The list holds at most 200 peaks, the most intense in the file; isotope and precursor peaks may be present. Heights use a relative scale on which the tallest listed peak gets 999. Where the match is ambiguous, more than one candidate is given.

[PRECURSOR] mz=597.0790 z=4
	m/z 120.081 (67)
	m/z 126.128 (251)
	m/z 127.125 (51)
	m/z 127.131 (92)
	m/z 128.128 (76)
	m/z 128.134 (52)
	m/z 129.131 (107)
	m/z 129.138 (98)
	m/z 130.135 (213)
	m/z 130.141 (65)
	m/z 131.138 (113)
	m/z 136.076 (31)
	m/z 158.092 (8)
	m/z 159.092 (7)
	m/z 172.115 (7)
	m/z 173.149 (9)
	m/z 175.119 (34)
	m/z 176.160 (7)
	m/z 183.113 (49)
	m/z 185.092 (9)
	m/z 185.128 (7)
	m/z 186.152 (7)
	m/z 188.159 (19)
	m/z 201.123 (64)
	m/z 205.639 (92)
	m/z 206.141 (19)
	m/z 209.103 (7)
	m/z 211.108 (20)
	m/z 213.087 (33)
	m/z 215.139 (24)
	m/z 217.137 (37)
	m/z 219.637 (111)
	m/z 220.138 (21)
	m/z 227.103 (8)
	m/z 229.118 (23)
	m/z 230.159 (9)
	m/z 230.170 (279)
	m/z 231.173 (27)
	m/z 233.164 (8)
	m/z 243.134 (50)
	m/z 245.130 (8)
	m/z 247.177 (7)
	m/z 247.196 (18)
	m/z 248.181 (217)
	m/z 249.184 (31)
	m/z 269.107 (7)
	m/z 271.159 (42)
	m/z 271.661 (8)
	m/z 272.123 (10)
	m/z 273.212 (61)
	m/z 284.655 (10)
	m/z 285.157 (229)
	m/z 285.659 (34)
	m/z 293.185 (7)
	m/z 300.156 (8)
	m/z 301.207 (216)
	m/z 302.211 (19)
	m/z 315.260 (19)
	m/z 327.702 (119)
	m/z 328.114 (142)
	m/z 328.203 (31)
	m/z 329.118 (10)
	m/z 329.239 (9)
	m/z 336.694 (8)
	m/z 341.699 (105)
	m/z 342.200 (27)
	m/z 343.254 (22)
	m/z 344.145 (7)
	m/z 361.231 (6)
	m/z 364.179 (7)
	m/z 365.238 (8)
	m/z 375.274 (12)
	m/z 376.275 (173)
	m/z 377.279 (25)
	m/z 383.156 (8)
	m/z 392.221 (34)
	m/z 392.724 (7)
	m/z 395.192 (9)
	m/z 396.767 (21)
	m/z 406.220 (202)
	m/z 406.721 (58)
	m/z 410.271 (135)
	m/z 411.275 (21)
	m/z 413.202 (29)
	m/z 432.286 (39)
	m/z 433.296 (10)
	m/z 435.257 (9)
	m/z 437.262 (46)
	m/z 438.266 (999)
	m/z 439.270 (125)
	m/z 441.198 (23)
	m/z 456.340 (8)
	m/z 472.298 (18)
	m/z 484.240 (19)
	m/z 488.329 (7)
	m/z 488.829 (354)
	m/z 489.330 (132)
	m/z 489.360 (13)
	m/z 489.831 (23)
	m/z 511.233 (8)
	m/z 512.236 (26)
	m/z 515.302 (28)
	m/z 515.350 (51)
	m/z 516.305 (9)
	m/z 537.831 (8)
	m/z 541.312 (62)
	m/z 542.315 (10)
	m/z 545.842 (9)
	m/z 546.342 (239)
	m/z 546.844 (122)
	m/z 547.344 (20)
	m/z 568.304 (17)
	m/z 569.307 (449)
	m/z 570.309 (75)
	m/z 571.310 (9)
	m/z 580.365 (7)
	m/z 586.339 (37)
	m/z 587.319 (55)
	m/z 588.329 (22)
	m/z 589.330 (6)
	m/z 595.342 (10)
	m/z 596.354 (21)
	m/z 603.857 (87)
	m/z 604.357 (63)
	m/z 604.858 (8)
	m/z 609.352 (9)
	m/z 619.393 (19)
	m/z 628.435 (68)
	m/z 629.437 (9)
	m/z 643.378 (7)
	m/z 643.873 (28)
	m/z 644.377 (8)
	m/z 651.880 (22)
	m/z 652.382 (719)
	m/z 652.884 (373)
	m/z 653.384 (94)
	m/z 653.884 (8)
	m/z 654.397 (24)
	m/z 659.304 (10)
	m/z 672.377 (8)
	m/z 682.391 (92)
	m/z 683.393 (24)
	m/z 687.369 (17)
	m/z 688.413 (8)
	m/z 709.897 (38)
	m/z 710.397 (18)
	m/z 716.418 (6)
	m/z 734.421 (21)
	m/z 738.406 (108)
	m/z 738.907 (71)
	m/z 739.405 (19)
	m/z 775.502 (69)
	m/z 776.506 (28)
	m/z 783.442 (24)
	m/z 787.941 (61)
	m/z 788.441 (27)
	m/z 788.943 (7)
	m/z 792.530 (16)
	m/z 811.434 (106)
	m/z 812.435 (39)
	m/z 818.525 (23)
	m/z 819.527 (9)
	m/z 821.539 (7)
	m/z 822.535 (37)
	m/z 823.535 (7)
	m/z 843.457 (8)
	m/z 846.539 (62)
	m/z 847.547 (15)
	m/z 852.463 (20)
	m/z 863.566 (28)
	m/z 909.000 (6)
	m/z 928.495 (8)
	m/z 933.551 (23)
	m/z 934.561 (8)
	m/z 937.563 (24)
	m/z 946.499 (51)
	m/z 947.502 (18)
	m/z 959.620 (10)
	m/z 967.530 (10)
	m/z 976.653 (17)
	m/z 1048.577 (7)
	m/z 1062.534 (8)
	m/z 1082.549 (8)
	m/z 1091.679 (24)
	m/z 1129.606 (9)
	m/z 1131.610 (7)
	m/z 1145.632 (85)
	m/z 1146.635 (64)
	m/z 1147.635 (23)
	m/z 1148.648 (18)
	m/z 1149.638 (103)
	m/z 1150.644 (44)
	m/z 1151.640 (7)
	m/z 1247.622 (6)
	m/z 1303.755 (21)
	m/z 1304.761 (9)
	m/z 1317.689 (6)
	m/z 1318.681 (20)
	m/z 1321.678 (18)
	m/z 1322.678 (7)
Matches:
1. [TMT6plex]-AHMLEVGDPDDLAFLRK[TMT6plex], almost certain
Mods: a TMT 6/10/11-plex tag on the N-terminus and a TMT 6/10/11-plex tag on K17
Elemental formula: C101[13C]8H175N25[15N]2O30S
Calculated monoisotopic mass: 2384.2928 Da
Bonds covered: 14 of 16
Observed mass: 2384.287 Da
Peak labels:
mz,ion
438.266,b2
652.382,y9^2
569.307,b3
652.884,y9^2 iso1
488.829,y6^2
230.170,whole tag
126.128,tag reporter
546.342,y7^2
285.157,b3^2
301.207,b1
130.135,tag reporter
406.220,b5^2
376.275,y1
328.114,internal DPD
410.271,a2
489.330,y6^2 iso1
439.270,b2 iso1
546.844,y7^2 iso1
131.138,tag reporter
219.637,b2^2
738.406,y11^2
129.131,tag reporter
811.434,b5
341.699,b4^2
129.138,tag reporter
653.384,y9^2 iso2
682.391,b4
127.131,tag reporter
603.857,y8^2
128.128,tag reporter
570.309,b3 iso1
738.907,y11^2 iso1
775.502,y4-NH3
628.435,y3-NH3
120.081,F immonium
130.141,tag reporter
201.123,internal EV-CO
604.357,y8^2 iso1
846.539,y5-NH3
541.312,a3
787.941,y12^2
273.212,a1
406.721,b5^2 iso1
128.134,tag reporter
515.350,y2-NH3
127.125,tag reporter
243.134,internal LE
432.286,y5^2
812.435,b5 iso1
709.897,y10^2
217.137,internal ML-CO
285.659,b3^2 iso1
213.087,internal DP
863.566,y5
776.506,y4-NH3 iso1
643.873,y9-NH3^2
231.173,whole tag iso1
342.200,internal LEV
788.441,y12^2 iso1
512.236,internal PDDLA
377.279,y1 iso1
1091.679,y7
654.397,a4
783.442,a5
683.393,b4 iso1
215.139,internal LE-CO
229.118,internal EV
441.198,internal PDDL
489.831,y6^2 iso2
411.275,a2 iso1
1303.755,y9
396.767,y4^2
220.138,b2^2 iso1
547.344,y7^2 iso2
211.108,internal EV-H2O
852.463,y13^2
739.405,y11^2 iso2
302.211,b1 iso1
710.397,y10^2 iso1
976.653,y6
792.530,y4
847.547,y5-NH3 iso1
329.118,internal DPD iso1
595.342,y8-NH3^2
272.123,internal VGD
542.315,a3 iso1
967.530,b7
959.620,y6-NH3
659.304,internal PDDLAF
629.437,y3-NH3 iso1
1304.761,y9 iso1
185.092,internal DP-CO
571.310,b3 iso2
435.257,y9^3
300.156,internal DLA
653.884,y9^2 iso3
245.130,internal ML
843.457,y13-H2O^2
1082.549,b8
537.831,y7-NH3^2
644.377,y9-NH3^2 iso1
604.858,y8^2 iso2
511.233,internal HMLE
788.943,y12^2 iso2
269.107,internal HM
643.378,y9-H2O^2
185.128,internal LA
344.145,internal DDL
909.000,y14^2

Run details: The sample derives from Homo sapiens. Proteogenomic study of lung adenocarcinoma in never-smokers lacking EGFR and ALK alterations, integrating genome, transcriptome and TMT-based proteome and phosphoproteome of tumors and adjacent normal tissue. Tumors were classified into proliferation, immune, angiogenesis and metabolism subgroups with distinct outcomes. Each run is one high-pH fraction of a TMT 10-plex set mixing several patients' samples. Sample details: material: lung tissue; clinical group: never-smoker lung adenocarcinoma without EGFR or ALK alteration; extract: tryptic peptides, high-pH reversed-phase fraction, global proteome; fraction: 23. Digestion: trypsin. The measurements used Q Exactive as the mass spectrometer and HCD for fragmentation.